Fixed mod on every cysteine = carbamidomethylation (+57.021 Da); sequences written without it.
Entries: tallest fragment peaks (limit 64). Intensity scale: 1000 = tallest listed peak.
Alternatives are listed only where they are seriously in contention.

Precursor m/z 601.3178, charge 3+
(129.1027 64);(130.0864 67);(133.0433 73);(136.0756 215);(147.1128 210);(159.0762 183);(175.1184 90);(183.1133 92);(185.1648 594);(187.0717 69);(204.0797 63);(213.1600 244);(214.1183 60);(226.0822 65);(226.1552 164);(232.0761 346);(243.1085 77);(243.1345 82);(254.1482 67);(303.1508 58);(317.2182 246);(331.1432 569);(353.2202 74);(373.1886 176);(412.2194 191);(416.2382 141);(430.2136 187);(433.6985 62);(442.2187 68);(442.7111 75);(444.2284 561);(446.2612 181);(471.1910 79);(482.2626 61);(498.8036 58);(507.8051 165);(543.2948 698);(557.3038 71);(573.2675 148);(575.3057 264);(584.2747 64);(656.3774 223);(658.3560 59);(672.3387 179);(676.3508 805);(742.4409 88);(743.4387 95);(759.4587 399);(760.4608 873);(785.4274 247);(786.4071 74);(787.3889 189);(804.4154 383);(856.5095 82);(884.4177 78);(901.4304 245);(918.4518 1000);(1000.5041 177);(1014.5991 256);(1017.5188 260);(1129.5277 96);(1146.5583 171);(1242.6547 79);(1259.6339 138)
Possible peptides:
1. VICAVLEVNQTEEGIK, probability 99%
Elemental formula: C77H132N20O27S
Theoretical neutral mass: 1800.9292 Da
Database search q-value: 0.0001
Taxon: Trichoplusia ni
Stretches of unproven order: V1-I2, G14-I15
Peaks accounted for:
y1: 147.1128
y3: 317.2182
y4: 446.2612
y5: 575.3057
y6: 676.3508
y7: 804.4154
y8: 918.4518
y9: 1017.5188
y10: 1146.5583
y11: 1259.6339
b2: 213.1600
b3: 373.1886
b4: 444.2284
b5: 543.2948
b6: 656.3774
b7: 785.4274
y1-H2O: 129.1027
y1-NH3: 130.0864
y7-H2O: 786.4071
y7-NH3: 787.3889
y8-NH3: 901.4304
y9-NH3: 1000.5041
y10-NH3: 1129.5277
a2: 185.1648
internal EG-CO: 159.0762
internal EG: 187.0717
internal CA-CO: 204.0797
internal VN: 214.1183
internal CA: 232.0761
internal NQ: 243.1085
internal LE: 243.1345
internal CAV: 331.1432
C(cam) immonium: 133.0433

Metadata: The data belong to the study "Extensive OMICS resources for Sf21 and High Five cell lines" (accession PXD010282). The study covers Spodoptera frugiperda and Trichoplusia ni. Sample details: strain: High Five; material: cells; extract: tryptic peptides, high pH reversed-phase prefractionated; method: MaxQuant Andromeda peak list, HCD FTMS. enzyme=trypsin. Processing: isotope clusters collapsed and converted to charge 1; other peaks left as measured.